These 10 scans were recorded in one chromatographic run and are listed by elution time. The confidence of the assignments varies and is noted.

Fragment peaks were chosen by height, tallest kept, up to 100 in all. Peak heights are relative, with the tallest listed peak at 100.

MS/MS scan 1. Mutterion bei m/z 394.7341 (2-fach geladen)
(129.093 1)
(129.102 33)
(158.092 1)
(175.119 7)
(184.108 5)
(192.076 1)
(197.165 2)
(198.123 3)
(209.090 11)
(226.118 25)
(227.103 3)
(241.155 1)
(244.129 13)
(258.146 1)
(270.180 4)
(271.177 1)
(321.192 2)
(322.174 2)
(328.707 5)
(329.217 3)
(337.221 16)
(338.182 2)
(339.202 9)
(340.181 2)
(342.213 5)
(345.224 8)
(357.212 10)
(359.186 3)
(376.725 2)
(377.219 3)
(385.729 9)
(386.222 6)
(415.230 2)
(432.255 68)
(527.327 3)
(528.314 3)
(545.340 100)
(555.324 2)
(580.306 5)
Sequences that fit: {"DKLSGIR": "secure, 99%"}
Intensity explained: 77% | Observed mass: 787.454 Da | Residues whose order the peaks leave open: G5-I6
Assigned peaks: 175.119 is y1 +R | 345.224 is y3 +GI | 432.255 is y4 +S | 545.340 is y5 +L | 337.221 is y6++ +K | 244.129 is b2 +DK | 357.212 is b3 +L | 158.092 is y1-NH3 | 271.177 is y2-NH3 | 415.230 is y4-NH3 | 527.327 is y5-H2O | 528.314 is y5-NH3 | 328.707 is y6-NH3++ | 226.118 is b2-H2O | 227.103 is b2-NH3 | 339.202 is b3-H2O | 329.217 is a3 | 385.729 is precursor-H2O++ | 386.222 is precursor-NH3++ | 258.146 is internal LSG

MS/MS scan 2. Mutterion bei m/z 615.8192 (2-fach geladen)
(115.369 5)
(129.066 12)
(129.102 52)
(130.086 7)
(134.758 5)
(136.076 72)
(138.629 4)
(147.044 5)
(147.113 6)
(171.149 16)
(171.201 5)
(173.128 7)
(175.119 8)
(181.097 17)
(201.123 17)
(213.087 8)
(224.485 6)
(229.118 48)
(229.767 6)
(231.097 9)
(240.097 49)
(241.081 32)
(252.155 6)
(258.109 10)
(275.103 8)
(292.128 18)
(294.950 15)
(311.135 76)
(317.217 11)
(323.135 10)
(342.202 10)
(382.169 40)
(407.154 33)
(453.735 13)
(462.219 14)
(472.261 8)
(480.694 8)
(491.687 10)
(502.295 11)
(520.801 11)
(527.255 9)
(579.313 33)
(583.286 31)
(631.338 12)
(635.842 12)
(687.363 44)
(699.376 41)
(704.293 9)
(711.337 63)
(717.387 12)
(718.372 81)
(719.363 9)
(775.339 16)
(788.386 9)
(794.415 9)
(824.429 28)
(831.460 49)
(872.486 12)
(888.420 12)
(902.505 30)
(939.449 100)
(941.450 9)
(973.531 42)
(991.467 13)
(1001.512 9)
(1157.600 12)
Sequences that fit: {"EQAALSQ(+0.98)ANGIK": "uncertain, 60%", "EQAALSQAN(+0.98)GIK": "uncertain, 40%"}
Localization is not certain.
Observed mass: 1229.624 Da
Assigned peaks (top candidate): 147.113 is y1 +K | 317.217 is y3 +GI | 502.295 is y5 +AN | 631.338 is y6 +Q(+0.98) | 718.372 is y7 +S | 831.460 is y8 +L | 902.505 is y9 +A | 973.531 is y10 +A | 258.109 is b2 +EQ | 129.102 is y1-H2O | 130.086 is y1-NH3 | 240.097 is b2-H2O | 241.081 is b2-NH3 | 311.135 is b3-H2O | 382.169 is b4-H2O | 711.337 is b7-H2O

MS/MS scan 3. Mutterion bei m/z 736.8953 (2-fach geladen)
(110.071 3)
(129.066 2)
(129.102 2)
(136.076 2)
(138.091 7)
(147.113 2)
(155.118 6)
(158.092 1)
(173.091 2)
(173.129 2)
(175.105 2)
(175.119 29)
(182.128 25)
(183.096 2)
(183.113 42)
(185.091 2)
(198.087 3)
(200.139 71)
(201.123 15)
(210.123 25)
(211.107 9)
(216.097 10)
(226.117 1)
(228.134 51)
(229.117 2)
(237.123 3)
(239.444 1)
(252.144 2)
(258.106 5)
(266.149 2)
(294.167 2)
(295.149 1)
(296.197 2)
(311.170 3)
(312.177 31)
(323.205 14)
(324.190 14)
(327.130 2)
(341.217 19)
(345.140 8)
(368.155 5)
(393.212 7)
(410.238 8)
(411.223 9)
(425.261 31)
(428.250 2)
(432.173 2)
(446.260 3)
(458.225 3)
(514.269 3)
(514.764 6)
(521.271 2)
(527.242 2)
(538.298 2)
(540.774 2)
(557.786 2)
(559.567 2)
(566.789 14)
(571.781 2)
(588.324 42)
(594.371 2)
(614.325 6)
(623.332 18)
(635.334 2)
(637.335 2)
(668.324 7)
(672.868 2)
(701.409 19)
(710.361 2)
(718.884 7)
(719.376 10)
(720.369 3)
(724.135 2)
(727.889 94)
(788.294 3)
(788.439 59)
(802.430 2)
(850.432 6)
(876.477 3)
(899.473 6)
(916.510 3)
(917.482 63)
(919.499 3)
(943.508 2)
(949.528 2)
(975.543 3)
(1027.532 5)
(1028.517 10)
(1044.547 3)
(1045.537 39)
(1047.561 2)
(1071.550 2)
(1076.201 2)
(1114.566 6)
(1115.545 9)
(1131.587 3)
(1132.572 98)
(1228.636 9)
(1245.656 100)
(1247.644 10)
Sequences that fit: {"QVLSQQ(+0.98)SLYLHR": "secure, 99%"}
Intensity explained: 86% | Observed mass: 1471.776 Da | Residues whose order the peaks leave open: none
Assigned peaks: 175.119 is y1 +R | 312.177 is y2 +H | 425.261 is y3 +L | 588.324 is y4 +Y | 701.409 is y5 +L | 788.439 is y6 +S | 917.482 is y7 +Q(+0.98) | 1045.537 is y8 +Q | 1132.572 is y9 +S | 566.789 is y9++ | 1245.656 is y10 +L | 623.332 is y10++ | 672.868 is y11++ +V | 228.134 is b2 +QV | 341.217 is b3 +L | 428.250 is b4 +S | 158.092 is y1-NH3 | 294.167 is y2-H2O | 295.149 is y2-NH3 | 899.473 is y7-H2O | 1027.532 is y8-H2O | 1028.517 is y8-NH3 | 514.269 is y8-H2O++ | 514.764 is y8-NH3++ | 1114.566 is y9-H2O | 1115.545 is y9-NH3 | 557.786 is y9-H2O++ | 1228.636 is y10-NH3 | 614.325 is y10-H2O++ | 210.123 is b2-H2O | 211.107 is b2-NH3 | 323.205 is b3-H2O | 324.190 is b3-NH3 | 410.238 is b4-H2O | 411.223 is b4-NH3 | 538.298 is b5-H2O | 668.324 is b6-NH3 | 200.139 is a2 | 727.889 is precursor-H2O++ | 173.129 is internal LS-CO | 183.113 is internal LS-H2O | 198.087 is internal SQ-H2O | 201.123 is internal LS | 216.097 is internal SQ | 258.106 is internal QQ(+0.98) | 327.130 is internal SQQ(+0.98)-H2O | 345.140 is internal SQQ(+0.98) | 432.173 is internal SQQ(+0.98)S | 458.225 is internal LSQQ(+0.98) | 110.071 is Imm-H | 136.076 is Imm-Y

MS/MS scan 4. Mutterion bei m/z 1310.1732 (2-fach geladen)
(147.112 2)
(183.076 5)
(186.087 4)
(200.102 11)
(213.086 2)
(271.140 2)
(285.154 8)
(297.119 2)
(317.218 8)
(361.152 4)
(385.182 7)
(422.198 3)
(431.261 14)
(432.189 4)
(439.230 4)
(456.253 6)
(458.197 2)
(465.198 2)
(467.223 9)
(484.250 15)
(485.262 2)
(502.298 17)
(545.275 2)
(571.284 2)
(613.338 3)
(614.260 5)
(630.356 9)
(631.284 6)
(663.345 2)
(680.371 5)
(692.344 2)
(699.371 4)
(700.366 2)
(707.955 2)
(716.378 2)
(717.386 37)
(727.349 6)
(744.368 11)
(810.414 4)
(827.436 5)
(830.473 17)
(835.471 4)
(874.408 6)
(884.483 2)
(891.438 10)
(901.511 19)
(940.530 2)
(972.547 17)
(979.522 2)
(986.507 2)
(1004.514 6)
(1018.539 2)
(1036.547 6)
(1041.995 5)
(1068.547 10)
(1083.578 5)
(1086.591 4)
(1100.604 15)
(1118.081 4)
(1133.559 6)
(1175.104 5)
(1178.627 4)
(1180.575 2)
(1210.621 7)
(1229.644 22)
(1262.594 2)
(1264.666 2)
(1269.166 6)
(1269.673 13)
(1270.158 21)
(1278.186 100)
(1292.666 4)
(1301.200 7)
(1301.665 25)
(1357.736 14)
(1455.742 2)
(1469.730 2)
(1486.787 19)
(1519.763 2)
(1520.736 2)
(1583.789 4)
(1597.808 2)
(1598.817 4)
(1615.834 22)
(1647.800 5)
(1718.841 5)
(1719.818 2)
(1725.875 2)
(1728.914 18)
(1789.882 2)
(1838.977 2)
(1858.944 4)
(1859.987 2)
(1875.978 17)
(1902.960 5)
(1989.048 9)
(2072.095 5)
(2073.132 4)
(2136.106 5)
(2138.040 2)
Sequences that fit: {"AQANVM(+15.99)LFLEEKEQAALSQANGIK": "secure, 99%"}
Intensity explained: 71% | Observed mass: 2618.332 Da | Residues whose order the peaks leave open: A1-Q2
Assigned peaks: 147.112 is y1 +K | 317.218 is y3 +GI | 431.261 is y4 +N | 502.298 is y5 +A | 630.356 is y6 +Q | 717.386 is y7 +S | 830.473 is y8 +L | 901.511 is y9 +A | 972.547 is y10 +A | 1100.604 is y11 +Q | 1229.644 is y12 +E | 1357.736 is y13 +K | 1486.787 is y14 +E | 1615.834 is y15 +E | 1728.914 is y16 +L | 1875.978 is y17 +F | 1989.048 is y18 +L | 2136.106 is y19 +M(+15.99) | 1068.547 is y19++ | 1118.081 is y20++ +V | 1175.104 is y21++ +N | 1210.621 is y22++ +A | 200.102 is b2 +AQ | 271.140 is b3 +A | 385.182 is b4 +N | 484.250 is b5 +V | 631.284 is b6 +M(+15.99) | 744.368 is b7 +L | 891.438 is b8 +F | 1004.514 is b9 +L | 1133.559 is b10 +E | 1262.594 is b11 +E | 1519.763 is b13 +KE | 1647.800 is b14 +Q | 1718.841 is b15 +A | 1789.882 is b16 +A | 1902.960 is b17 +L | 1180.575 is b22++ | 613.338 is y6-NH3 | 699.371 is y7-H2O | 700.366 is y7-NH3 | 884.483 is y9-NH3 | 1083.578 is y11-NH3 | 1597.808 is y15-H2O | 1598.817 is y15-NH3 | 1858.944 is y17-NH3 | 2072.095 is y19-CH4SO | 1036.547 is y19-CH4SO++ | 1178.627 is y22-CH4SO++ | 183.076 is b2-NH3 | 467.223 is b5-NH3 | 614.260 is b6-NH3 | 680.371 is b7-CH4SO | 727.349 is b7-NH3 | 827.436 is b8-CH4SO | 874.408 is b8-NH3 | 986.507 is b9-H2O | 1455.742 is b13-CH4SO | 1725.875 is b16-CH4SO | 456.253 is a5 | 716.378 is a7 | 1301.665 is precursor-NH3++ | 186.087 is internal AN | 285.154 is internal ANV | 361.152 is internal NVM(+15.99) | 432.189 is internal ANVM(+15.99)

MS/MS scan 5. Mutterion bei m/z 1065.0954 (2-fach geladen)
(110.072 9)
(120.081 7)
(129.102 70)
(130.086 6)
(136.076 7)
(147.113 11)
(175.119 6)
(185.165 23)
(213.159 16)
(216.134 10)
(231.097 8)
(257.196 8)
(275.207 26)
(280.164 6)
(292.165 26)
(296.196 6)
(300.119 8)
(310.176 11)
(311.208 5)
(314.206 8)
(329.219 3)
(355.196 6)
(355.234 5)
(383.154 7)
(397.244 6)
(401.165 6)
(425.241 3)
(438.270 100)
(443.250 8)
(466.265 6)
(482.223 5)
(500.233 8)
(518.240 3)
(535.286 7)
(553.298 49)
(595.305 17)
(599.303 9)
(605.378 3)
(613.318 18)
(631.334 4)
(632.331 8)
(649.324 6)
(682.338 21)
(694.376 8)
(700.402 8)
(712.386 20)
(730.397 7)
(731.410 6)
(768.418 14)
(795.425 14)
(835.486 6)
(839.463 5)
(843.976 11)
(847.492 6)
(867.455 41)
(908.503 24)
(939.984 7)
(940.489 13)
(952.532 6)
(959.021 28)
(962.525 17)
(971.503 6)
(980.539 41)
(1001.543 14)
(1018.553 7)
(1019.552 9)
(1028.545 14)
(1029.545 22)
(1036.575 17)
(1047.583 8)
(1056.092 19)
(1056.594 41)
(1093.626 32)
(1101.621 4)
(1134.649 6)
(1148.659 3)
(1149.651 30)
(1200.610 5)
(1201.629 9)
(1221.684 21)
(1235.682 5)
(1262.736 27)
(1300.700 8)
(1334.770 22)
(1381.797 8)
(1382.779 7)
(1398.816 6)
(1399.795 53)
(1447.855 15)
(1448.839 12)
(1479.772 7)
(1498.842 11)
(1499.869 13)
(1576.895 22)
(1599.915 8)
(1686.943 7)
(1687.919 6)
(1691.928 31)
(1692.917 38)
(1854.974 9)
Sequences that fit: {"VITESTVHLIQLLEN(+0.98)YKK": "secure, 99%"}
Intensity explained: 75% | Observed mass: 2128.176 Da | Residues whose order the peaks leave open: V1-I2
Assigned peaks: 147.113 is y1 +K | 275.207 is y2 +K | 438.270 is y3 +Y | 553.298 is y4 +N(+0.98) | 682.338 is y5 +E | 795.425 is y6 +L | 908.503 is y7 +L | 1036.575 is y8 +Q | 1149.651 is y9 +I | 1262.736 is y10 +L | 1399.795 is y11 +H | 700.402 is y11++ | 1599.915 is y13 +TV | 1686.943 is y14 +S | 843.976 is y14++ | 959.021 is y16++ +TE | 213.159 is b2 +VI | 314.206 is b3 +T | 443.250 is b4 +E | 631.334 is b6 +ST | 730.397 is b7 +V | 867.455 is b8 +H | 980.539 is b9 +L | 1093.626 is b10 +I | 1221.684 is b11 +Q | 1334.770 is b12 +L | 1447.855 is b13 +L | 1576.895 is b14 +E | 1691.928 is b15 +N(+0.98) | 1854.974 is b16 +Y | 129.102 is y1-H2O | 130.086 is y1-NH3 | 257.196 is y2-H2O | 535.286 is y4-H2O | 1018.553 is y8-H2O | 1019.552 is y8-NH3 | 1381.797 is y11-H2O | 1382.779 is y11-NH3 | 296.196 is b3-H2O | 425.241 is b4-H2O | 613.318 is b6-H2O | 712.386 is b7-H2O | 962.525 is b9-H2O | 185.165 is a2 | 839.463 is a8 | 1056.092 is precursor-H2O++ | 1056.594 is precursor-NH3++ | 231.097 is internal TE | 292.165 is internal YK | 355.234 is internal LIQ | 110.072 is Imm-H | 136.076 is Imm-Y | 1692.917 is b15 isotope

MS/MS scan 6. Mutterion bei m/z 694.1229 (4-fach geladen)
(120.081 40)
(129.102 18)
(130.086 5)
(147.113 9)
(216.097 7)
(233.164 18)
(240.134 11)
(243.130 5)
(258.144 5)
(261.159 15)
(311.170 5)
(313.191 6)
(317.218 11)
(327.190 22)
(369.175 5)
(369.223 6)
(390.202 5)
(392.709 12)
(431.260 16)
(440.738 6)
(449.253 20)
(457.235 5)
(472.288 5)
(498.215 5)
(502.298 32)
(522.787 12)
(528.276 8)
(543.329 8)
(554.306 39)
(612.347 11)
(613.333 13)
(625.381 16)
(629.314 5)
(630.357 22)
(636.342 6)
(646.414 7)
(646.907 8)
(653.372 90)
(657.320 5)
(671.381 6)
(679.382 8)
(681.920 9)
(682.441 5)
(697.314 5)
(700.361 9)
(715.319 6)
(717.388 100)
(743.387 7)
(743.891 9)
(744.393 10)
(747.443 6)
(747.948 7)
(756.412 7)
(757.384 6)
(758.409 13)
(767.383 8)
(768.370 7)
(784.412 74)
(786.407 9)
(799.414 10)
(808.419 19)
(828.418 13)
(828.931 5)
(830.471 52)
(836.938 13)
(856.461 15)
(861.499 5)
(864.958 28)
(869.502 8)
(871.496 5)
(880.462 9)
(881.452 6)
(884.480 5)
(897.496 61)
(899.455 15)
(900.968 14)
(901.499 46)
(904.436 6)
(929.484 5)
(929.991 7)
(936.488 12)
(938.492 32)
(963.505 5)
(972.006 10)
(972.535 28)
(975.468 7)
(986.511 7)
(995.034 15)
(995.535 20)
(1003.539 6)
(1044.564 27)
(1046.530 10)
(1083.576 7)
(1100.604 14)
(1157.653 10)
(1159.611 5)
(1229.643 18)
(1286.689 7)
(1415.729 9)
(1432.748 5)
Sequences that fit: {"(+42.01)-KAQANVMLFLEEKEQAALSQANGIK": "probable, 85%", "another sequence or form": "outside chance, 15%"}
Intensity explained: 44% | Observed mass: 2772.462 Da | Residues whose order the peaks leave open: K1-M7, E12-K13, Q15-A17, G23-I24
Assigned peaks: 147.113 is y1 +K | 317.218 is y3 +GI | 431.260 is y4 +N | 502.298 is y5 +A | 630.357 is y6 +Q | 717.388 is y7 +S | 830.471 is y8 +L | 1100.604 is y11 +QAA | 1229.643 is y12 +E | 743.891 is y14++ +EK | 808.419 is y15++ +E | 864.958 is y16++ +L | 938.492 is y17++ +F | 995.034 is y18++ +L | 129.102 is y1-H2O | 130.086 is y1-NH3 | 613.333 is y6-NH3 | 700.361 is y7-NH3 | 884.480 is y9-NH3 | 1083.576 is y11-NH3 | 799.414 is y15-H2O++ | 929.484 is y17-H2O++ | 636.342 is b6-H2O | 767.383 is b7-H2O | 768.370 is b7-NH3 | 880.462 is b8-H2O | 881.452 is b8-NH3 | 440.738 is b8-H2O++ | 828.418 is b14-H2O++ | 216.097 is internal SQ | 233.164 is internal LF-CO | 240.134 is internal EK-H2O | 258.144 is internal EK | 261.159 is internal LF | 390.202 is internal FLE | 120.081 is Imm-F | 744.393 is y14++ isotope | 929.991 is y17-H2O++ isotope | 995.535 is y18++ isotope

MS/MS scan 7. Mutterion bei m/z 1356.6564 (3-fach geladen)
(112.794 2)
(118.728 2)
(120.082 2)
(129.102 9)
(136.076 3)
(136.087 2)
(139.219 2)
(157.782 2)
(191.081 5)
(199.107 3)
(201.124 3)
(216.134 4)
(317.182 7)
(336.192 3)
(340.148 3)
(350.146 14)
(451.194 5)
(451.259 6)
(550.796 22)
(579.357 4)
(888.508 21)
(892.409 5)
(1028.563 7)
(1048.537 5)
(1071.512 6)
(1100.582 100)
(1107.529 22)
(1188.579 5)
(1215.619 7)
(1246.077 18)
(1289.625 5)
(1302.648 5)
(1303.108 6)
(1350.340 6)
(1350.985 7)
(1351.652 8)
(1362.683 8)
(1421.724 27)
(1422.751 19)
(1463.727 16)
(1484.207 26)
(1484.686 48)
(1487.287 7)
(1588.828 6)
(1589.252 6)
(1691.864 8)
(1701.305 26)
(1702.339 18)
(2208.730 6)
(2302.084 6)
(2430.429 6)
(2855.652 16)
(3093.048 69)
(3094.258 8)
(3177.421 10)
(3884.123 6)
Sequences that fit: {"YWTSKPEPSTREQFLQYAYDITFDPDTAHKYLR picked at isotope +1": "probable, 90%"}
Intensity explained: 48% | Observed mass: 4066.947 Da (M+1 peak) | Residues whose order the peaks leave open: Y1-W2, S4-K5, P6-E7, P8-Y17, A18-Y19, P25-D26, T27-H29, Y31-R33
Assigned peaks: 451.259 is y3 +YLR | 579.357 is y4 +K | 888.508 is y7 +TAH | 1100.582 is y9 +PD | 550.796 is y9++ | 1215.619 is y10 +D | 1362.683 is y11 +F | 1463.727 is y12 +T | 1691.864 is y14 +DI | 1701.305 is y28++ | 350.146 is b2 +YW | 451.194 is b3 +T | 892.409 is b7 | 1071.512 is b17++ | 1188.579 is b19++ +AY | 1246.077 is b20++ +D | 1302.648 is b21++ +I | 1484.207 is b24++ +TFD | 1350.340 is precursor-H2O+++ | 216.134 is internal SK | 317.182 is internal TSK | 120.082 is Imm-F | 136.076 is Imm-Y

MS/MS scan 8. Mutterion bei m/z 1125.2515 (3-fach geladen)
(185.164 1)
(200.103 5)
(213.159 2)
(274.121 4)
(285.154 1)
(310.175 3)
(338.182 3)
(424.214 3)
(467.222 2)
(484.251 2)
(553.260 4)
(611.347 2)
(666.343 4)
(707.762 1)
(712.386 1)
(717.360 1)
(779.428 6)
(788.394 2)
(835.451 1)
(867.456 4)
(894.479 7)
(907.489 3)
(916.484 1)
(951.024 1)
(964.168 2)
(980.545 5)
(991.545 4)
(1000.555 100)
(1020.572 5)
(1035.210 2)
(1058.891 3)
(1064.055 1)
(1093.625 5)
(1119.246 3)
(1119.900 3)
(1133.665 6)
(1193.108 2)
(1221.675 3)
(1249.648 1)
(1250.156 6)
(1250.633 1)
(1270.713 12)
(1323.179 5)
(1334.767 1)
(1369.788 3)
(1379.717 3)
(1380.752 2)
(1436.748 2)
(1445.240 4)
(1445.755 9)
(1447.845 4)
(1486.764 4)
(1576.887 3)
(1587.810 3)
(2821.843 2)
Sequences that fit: {"AQANVMLFLEEKEQAALSQANGIKAHLEYR picked at isotope +1": "probable, 90%"}
Intensity explained: 17% | Observed mass: 3372.733 Da (M+1 peak) | Residues whose order the peaks leave open: A1-Q2, A3-V5, K12-L17, S18-I23, H26-L27, Y29-R30
Assigned peaks: 338.182 is y2 +YR | 467.222 is y3 +E | 717.360 is y5 +HL | 788.394 is y6 +A | 916.484 is y7 +K | 1486.764 is y13 | 1064.055 is y19++ | 1193.108 is y21++ +EE | 1249.648 is y22++ +L | 1323.179 is y23++ +F | 1379.717 is y24++ +L | 1445.240 is y25++ +M | 200.103 is b2 +AQ | 484.251 is b5 +ANV | 1436.748 is y25-NH3++ | 1119.246 is precursor-NH3+++ | 1250.156 is y22++ isotope

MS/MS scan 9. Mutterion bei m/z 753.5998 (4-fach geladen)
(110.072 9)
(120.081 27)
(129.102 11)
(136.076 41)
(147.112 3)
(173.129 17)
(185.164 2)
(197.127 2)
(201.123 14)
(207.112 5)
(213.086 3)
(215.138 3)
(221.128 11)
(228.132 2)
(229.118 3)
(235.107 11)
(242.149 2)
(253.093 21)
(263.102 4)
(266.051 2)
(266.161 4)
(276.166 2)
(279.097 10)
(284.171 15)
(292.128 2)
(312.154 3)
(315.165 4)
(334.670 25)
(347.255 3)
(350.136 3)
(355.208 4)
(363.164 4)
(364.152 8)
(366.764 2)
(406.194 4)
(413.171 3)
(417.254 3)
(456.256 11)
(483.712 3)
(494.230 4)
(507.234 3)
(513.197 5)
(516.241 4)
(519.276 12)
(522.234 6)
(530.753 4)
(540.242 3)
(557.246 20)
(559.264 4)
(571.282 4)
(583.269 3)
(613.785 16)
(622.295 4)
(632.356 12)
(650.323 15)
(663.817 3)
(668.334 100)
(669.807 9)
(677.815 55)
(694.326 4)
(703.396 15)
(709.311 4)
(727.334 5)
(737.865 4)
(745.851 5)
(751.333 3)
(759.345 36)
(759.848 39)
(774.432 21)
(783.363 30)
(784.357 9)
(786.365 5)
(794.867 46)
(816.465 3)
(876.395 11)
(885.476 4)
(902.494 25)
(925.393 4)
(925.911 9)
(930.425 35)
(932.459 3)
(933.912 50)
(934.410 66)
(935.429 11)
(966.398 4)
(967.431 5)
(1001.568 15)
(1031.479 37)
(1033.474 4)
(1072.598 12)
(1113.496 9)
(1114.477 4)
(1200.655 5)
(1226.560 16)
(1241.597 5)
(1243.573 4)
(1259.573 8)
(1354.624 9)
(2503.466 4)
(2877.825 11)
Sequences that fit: {"(+42.01)-PEPSTREQFLQYAYDITFDPDTAHK": "probable, 90%"}
Intensity explained: 35% | Observed mass: 3010.370 Da | Residues whose order the peaks leave open: P1-Y14, D15-I16
Assigned peaks: 147.112 is y1 +K | 284.171 is y2 +H | 355.208 is y3 +A | 456.256 is y4 +T | 571.282 is y5 +D | 668.334 is y6 +P | 334.670 is y6++ | 783.363 is y7 +D | 930.425 is y8 +F | 1031.479 is y9 +T | 516.241 is y9++ | 1259.573 is y11 +DI | 129.102 is y1-H2O | 266.161 is y2-H2O | 650.323 is y6-H2O | 507.234 is y9-H2O++ | 925.911 is b15-NH3++ | 350.136 is internal AYD | 363.164 is internal QYA | 364.152 is internal TFD | 513.197 is internal YAYD | 110.072 is Imm-H | 120.081 is Imm-F | 136.076 is Imm-Y

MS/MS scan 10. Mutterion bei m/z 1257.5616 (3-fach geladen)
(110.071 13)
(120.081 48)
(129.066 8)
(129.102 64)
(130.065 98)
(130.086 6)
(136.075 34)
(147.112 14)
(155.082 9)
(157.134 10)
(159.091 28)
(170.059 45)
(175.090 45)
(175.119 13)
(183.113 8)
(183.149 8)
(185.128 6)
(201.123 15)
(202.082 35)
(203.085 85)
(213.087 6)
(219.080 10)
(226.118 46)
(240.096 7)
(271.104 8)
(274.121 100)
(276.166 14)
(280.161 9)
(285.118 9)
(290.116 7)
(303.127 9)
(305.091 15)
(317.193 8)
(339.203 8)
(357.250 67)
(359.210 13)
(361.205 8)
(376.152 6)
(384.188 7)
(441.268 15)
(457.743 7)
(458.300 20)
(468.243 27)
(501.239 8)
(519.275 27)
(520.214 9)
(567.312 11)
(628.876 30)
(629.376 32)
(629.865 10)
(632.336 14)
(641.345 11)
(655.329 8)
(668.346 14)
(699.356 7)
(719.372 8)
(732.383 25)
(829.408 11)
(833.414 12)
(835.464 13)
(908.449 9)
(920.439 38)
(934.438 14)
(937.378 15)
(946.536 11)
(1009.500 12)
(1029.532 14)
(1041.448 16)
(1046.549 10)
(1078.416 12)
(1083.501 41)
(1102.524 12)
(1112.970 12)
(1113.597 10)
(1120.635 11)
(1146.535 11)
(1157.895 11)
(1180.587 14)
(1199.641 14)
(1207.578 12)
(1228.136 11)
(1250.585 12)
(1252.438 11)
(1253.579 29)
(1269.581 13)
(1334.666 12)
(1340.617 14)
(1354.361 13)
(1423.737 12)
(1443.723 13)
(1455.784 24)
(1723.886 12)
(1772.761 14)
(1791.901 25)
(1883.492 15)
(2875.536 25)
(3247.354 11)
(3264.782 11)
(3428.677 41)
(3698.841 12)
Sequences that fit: {"SSC(+57.02)ISGNNFSWSLQWNGKEFTAWYSDMETPLK": "probable, 90%"}
Intensity explained: 22% | Observed mass: 3769.663 Da | Residues whose order the peaks leave open: S1-T21, D26-E28, P30-L31
Assigned peaks: 147.112 is y1 +K | 357.250 is y3 +PL | 458.300 is y4 +T | 833.414 is y7 +DME | 920.439 is y8 +S | 1083.501 is y9 +Y | 1269.581 is y10 +W | 1340.617 is y11 +A | 129.102 is y1-H2O | 130.086 is y1-NH3 | 441.268 is y4-NH3 | 120.081 is Imm-F | 136.075 is Imm-Y | 159.091 is Imm-W

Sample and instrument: The sample derives from Homo sapiens. Digested with trypsin. Fragmentation: HCD.